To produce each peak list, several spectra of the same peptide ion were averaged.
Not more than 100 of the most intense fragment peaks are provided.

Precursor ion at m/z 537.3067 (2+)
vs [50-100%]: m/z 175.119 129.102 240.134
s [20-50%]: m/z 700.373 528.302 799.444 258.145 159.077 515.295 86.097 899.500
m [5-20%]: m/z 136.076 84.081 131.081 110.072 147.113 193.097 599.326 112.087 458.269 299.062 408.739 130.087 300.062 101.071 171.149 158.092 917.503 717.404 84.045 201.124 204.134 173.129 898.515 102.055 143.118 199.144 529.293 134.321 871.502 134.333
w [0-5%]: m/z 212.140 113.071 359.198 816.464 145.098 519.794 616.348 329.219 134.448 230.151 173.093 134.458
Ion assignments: 175.12: y1 +R, 616.35: y5, 717.40: y6 +T, 359.20: y6 2+, 816.46: y7 +V, 408.74: y7 2+, 159.08: b2 +GT, 258.15: b3 +V, 458.27: b5 +VT, 515.30: b6 +G, 899.50: b9 +RVE, 158.09: y1-NH3, 599.33: y5-NH3, 700.37: y6-NH3, 799.44: y7-NH3, 898.52: y8-NH3, 240.13: b3-H2O, 131.08: a2, 230.15: a3, 871.50: a9, 528.30: precursor-H2O 2+, 171.15: internal-VV-CO, 173.13: internal-TV-CO, 199.14: internal-VV, 201.12: internal-TV, 84.05: Imm-E-H2O, 102.06: Imm-E, 112.09: Imm-R-NH3
Suggested sequence: GTVVTGRVER
Estimated confidence: favoured
Could also be: TGVVTGREVR (outside chance)

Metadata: The sample under study is from Escherichia coli. Fragmented using HCD.